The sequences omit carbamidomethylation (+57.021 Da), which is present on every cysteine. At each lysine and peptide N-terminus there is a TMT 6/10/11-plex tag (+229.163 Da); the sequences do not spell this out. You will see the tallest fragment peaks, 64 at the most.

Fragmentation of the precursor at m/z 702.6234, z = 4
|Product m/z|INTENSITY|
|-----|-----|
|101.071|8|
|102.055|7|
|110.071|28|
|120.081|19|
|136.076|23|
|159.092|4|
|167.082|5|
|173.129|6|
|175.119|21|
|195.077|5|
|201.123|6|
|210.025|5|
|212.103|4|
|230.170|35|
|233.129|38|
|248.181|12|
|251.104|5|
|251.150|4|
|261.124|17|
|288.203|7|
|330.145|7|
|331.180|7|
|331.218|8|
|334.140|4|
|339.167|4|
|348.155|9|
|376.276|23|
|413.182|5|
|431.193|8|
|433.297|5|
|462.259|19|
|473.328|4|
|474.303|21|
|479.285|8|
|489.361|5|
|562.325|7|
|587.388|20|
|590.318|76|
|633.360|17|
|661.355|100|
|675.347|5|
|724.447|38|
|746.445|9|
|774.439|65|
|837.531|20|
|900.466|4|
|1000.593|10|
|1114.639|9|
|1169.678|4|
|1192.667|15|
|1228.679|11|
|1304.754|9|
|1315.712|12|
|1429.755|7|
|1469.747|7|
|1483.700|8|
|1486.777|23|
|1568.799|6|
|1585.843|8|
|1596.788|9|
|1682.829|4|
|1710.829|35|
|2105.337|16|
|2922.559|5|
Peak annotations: y1 at 175.12, y2 at 288.20, y4 at 474.30, y5 at 587.39, y6 at 724.45, y7 at 837.53, y8 at 1000.59, y9 at 1114.64, y10 at 1228.68, y11 at 1315.71, y12 at 1429.76, y13 at 1486.78, y14 at 1585.84, b1 at 331.22, b2 at 462.26, b3 at 590.32, b4 at 661.36, b5 at 774.44, y13-17 at 1469.75, a3 at 562.33, a4 at 633.36, a5 at 746.45, int TV-28 at 173.13, int TV at 201.12, int PY-28 at 233.13, int YS at 251.10, int LH at 251.15, int PY at 261.12, int PYS-18 at 330.15, int PYS at 348.16, immonium Q at 101.07, immonium H at 110.07, immonium Y at 136.08, cleaved tag at 230.17
Ranked matches: {"TMQALPYSTVGNSNNYLHLSVLR": 0.99}
Modifications: only the fixed ones | Calculated mass: 2806.4639 Da | Share of listed intensity explained: 74% | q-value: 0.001 | From protein: Complement C3 (C3, P01024) | Position in protein: 440-462 | Precursor neutral mass: 2806.464 Da

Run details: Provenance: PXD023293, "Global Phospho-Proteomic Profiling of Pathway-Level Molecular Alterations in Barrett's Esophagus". Organism of origin: Homo sapiens. Recorded for this sample: material: esophageal biopsy; multiplexed: Barrett's esophagus, paired adjacent normal and non-Barrett's control biopsies. Proteolysis: trypsin. Source instrument: Q Exactive HF-X. The peak lists were processed by MaxQuant, which moves fragments of known charge to their 1+ m/z.